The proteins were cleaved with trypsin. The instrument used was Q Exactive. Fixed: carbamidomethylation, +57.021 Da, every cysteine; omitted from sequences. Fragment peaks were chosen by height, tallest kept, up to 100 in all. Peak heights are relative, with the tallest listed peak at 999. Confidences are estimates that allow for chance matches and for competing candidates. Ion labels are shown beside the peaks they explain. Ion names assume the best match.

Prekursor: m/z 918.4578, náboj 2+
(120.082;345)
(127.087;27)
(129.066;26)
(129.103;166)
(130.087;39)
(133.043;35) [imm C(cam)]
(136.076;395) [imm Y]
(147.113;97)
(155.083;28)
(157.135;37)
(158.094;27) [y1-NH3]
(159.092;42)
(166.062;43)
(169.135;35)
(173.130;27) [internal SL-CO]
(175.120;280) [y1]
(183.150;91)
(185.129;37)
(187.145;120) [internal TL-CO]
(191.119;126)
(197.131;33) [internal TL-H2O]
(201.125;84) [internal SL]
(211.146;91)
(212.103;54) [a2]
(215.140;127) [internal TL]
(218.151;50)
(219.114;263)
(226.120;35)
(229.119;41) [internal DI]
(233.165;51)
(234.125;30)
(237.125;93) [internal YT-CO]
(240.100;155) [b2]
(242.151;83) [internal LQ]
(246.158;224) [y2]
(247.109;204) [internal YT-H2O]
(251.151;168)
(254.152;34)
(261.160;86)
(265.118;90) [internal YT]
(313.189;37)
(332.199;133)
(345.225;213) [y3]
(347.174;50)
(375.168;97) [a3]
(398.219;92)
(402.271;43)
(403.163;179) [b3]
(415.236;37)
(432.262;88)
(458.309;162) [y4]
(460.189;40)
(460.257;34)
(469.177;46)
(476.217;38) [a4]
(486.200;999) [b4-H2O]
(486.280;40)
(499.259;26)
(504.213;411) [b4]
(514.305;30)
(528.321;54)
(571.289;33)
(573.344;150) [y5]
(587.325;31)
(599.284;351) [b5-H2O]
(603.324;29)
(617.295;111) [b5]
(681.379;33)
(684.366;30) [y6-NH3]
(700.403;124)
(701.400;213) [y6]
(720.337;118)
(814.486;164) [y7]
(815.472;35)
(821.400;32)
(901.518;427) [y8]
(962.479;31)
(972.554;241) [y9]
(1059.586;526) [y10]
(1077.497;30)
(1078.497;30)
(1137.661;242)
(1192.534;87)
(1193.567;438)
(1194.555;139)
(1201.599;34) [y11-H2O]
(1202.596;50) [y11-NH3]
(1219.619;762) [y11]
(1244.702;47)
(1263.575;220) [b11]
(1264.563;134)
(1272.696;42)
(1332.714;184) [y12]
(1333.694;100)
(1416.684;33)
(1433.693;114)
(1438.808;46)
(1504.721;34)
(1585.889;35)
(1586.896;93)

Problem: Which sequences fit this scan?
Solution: [-17.0265]-QQYTLCSASLQDIVAR
Estimated probability: 0.99
Runners-up: nothing close

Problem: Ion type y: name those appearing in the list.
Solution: y1, y2, y3, y4, y5, y6, y7, y8, y9, y10, y11 and y12.

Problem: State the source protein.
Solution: Alpha-glucan phosphorylase 1 (PHS1, Q9LIB2), residues 366 to 381 (other genes whose proteins hold it: 2).

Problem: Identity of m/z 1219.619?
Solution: The peak at m/z 1219.619 is the ion y11, which here means the last 11 residues (CSASLQDIVAR), charge 1+.

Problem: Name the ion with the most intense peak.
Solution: That peak, m/z 486.200, is b4-H2O: the first 4 residues (QQYT), charge 1+ after loss of water.